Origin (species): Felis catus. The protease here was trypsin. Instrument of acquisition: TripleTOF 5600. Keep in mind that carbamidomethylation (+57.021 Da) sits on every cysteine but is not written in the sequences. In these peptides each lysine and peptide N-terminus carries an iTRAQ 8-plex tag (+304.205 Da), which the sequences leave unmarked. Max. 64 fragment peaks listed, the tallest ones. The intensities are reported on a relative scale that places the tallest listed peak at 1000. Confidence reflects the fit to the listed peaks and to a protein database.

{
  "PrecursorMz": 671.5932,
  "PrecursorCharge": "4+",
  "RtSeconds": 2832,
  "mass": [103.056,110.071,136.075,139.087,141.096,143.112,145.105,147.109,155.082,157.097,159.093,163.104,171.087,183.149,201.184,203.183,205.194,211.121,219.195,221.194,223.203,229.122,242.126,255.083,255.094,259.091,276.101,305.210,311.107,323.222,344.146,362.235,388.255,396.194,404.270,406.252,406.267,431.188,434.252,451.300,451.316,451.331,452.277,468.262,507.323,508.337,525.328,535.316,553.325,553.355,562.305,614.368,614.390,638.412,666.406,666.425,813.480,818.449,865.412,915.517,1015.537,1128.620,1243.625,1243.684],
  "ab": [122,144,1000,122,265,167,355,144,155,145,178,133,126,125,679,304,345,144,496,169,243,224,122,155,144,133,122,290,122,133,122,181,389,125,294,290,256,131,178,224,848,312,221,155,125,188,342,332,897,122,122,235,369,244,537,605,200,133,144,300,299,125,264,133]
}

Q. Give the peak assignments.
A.
* 451.316 = y1 +K
* 614.390 = y2 +Y
* 915.517 = y5 +PGF
* 553.325 = b2 +TF
* 666.406 = b3 +I
* 813.480 = b4 +F
* 1015.537 = b6 +SD
* 1128.620 = b7 +L
* 535.316 = b2-H2O
* 525.328 = a2
* 638.412 = a3
* 276.101 = internal-M[Oxidation]GA
* 344.146 = internal-DLD
* 136.075 = Imm-Y
* 305.210 = whole tag

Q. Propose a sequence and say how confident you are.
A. TFIFSDLDYM[Oxidation]GASPGFYK (prob. 0.99)